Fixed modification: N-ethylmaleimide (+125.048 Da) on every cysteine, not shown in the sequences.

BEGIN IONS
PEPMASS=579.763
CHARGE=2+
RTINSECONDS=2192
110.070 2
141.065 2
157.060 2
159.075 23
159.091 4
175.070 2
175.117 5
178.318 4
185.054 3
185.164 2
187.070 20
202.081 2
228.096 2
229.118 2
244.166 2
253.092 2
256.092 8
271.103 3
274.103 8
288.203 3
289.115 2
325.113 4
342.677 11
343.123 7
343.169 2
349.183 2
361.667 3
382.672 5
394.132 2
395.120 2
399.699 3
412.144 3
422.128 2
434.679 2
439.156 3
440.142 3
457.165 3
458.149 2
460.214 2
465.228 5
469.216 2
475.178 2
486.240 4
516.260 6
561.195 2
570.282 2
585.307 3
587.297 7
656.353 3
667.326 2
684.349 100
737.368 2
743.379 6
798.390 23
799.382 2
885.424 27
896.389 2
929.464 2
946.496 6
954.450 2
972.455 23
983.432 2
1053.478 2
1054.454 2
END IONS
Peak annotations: 157.06: internal SS-H2O; 159.08: a2; 175.07: internal SS; 175.12: y1; 187.07: b2; 202.08: internal SN; 256.09: b3-H2O; 271.10: internal SSN-H2O; 274.10: b3; 288.20: y2; 289.12: internal SSN; 342.68: y5(2+); 343.12: b4-H2O; 399.70: y6(2+); 457.17: b5-H2O; 458.15: b5-NH3; 475.18: b5; 516.26: y3; 587.30: y4; 667.33: y5-NH3; 684.35: y5; 798.39: y6; 885.42: y7; 954.45: y8-H2O; 972.46: y8
Candidate sequences: {"DASSNPACIR": "99%"}
Modified residues: only the fixed ones | Chemical formula: C46H75N15O18S | Calculated mass: 1157.5135 Da | Backbone bonds with an ion: 8 of 9
Further peaks fit a co-eluting peptide: LDWSAVHSSR/2 at m/z 579.29, with 229.12: b2; 349.18: y3; 486.24: y4; 585.31: y5; 743.38: y7

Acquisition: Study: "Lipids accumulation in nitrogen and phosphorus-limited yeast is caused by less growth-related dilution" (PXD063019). Species in the dataset: Yarrowia lipolytica and Rhodotorula toruloides. Recorded for this sample: strain: IFO0880; material: cells; method: label-free data-dependent acquisition, Orbitrap Fusion Lumos. Proteolysis was carried out with trypsin. The experiment used HCD for fragmentation.